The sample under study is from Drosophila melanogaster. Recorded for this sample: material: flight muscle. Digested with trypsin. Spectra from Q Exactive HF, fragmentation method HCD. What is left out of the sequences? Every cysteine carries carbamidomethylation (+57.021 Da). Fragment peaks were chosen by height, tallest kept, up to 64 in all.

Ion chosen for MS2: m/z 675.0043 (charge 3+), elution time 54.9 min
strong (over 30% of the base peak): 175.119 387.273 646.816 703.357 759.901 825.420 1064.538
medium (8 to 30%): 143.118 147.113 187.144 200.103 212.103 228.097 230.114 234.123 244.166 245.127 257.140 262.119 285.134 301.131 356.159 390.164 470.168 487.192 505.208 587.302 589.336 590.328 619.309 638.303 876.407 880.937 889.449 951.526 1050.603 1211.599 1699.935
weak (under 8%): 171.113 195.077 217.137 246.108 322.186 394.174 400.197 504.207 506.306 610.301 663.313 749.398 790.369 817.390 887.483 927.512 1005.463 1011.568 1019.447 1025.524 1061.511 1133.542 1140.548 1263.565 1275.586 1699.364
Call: SGTQMILPYRGDDSDVIR, very strong
Molecular formula: C85H139N25O30S
Mass error: +3.5 ppm
Cleavages seen: 9 of 17
Measured neutral mass: 2021.991 Da
Residues whose order the peaks leave open: S1-T3, P8-R10, G11-D13, S14-D15, V16-I17
Annotation: y1 (175.12); TQ-H2O internal (212.10); b3-H2O (228.10); TQ internal (230.11); b3 (246.11); b4-H2O (356.16); y3 (387.27); b5 (505.21); y5 (589.34); y11-NH3^2+ (638.30); y11^2+ (646.82); y12^2+ (703.36); y13^2+ (759.90); y14^2+ (825.42); y8 (876.41); y15-NH3^2+ (880.94); y15^2+ (889.45); y11-NH3 (1275.59)